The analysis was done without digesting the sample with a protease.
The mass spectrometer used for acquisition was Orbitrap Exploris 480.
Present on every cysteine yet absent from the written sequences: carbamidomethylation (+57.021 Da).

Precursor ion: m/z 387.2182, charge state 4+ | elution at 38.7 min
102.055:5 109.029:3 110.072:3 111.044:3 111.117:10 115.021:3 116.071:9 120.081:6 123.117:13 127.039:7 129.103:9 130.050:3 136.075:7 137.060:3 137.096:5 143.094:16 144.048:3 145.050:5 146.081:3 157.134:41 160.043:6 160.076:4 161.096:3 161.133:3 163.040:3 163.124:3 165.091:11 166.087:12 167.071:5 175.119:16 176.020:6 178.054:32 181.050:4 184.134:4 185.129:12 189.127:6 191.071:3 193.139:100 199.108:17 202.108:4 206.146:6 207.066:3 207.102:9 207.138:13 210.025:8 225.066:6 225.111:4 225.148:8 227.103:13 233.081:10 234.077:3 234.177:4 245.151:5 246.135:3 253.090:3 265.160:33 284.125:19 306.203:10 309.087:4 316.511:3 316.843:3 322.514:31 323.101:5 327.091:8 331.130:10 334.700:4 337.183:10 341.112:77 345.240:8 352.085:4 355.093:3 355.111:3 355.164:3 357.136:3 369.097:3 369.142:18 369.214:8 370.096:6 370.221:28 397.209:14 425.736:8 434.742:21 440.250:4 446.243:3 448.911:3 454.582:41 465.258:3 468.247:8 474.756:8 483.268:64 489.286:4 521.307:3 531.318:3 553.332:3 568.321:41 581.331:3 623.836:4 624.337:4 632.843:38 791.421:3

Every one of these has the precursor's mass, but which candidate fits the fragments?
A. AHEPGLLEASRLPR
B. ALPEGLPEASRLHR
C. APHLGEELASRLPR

B, namely ALPEGLPEASRLHR. Matched b and y ions per candidate: 1 for A, 12 for B and 1 for C.

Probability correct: 0.99
Matched peaks: immonium E (102.055), immonium H (110.072), a2 (157.134), y1 (175.119), b2 (185.129), internal PEG (284.125), y8 3+ (322.514), y5 2+ (334.700), y6 2+ (370.221), internal LPEG (397.209), y7-H2O 2+ (425.736), y7 2+ (434.742), a5 (440.250), y12 3+ (454.582), b5 (468.247), y8-NH3 2+ (474.756), y8 2+ (483.268), a6 (553.332), y10 2+ (568.321), b6 (581.331), y11-H2O 2+ (623.836), y11-H2O 2+ 13C (624.337), y11 2+ (632.843)